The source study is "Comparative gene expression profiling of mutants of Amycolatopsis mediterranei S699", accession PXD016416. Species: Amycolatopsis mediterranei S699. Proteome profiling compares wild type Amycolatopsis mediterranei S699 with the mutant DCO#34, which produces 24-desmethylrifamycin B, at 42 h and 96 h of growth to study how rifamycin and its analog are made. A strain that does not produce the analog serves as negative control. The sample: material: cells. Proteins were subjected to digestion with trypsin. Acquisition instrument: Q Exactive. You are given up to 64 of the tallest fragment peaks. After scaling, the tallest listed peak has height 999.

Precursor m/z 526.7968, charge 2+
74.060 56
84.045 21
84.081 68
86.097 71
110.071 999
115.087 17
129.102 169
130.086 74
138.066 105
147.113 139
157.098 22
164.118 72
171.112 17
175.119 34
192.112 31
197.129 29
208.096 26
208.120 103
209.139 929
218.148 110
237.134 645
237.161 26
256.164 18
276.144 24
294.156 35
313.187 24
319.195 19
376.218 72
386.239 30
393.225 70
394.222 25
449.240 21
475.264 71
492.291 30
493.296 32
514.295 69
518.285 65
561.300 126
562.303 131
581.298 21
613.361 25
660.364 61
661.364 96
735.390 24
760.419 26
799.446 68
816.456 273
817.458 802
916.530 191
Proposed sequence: HVGVVGQGTAK
Probability: 99%
Modifications: none | Formula: C45H77N15O14 | Calculated mass: 1051.5774 Da | Explained intensity: 65% | Bond coverage: 8 of 10 | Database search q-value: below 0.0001 | From protein: Uncharacterized protein (RAM_45390, A0A9R0P731) | Organism: Amycolatopsis mediterranei | Order not fixed by the main ion series: H1-V2, G6-Q7
Assigned peaks:
* 74.060 = immonium T
* 84.045 = immonium Q-NH3
* 84.081 = immonium K-NH3
* 110.071 = immonium H
* 129.102 = y1-H2O
* 130.086 = y1-NH3
* 147.113 = y1
* 157.098 = int. VG
* 209.139 = a2
* 218.148 = y2
* 237.134 = b2
* 256.164 = int. VGV
* 276.144 = b3-H2O
* 294.156 = b3
* 313.187 = int. GVVG
* 319.195 = y3
* 376.218 = y4
* 393.225 = b4
* 492.291 = b5
* 518.285 = precursor-NH3^2
* 561.300 = y6
* 660.364 = y7
* 816.456 = y9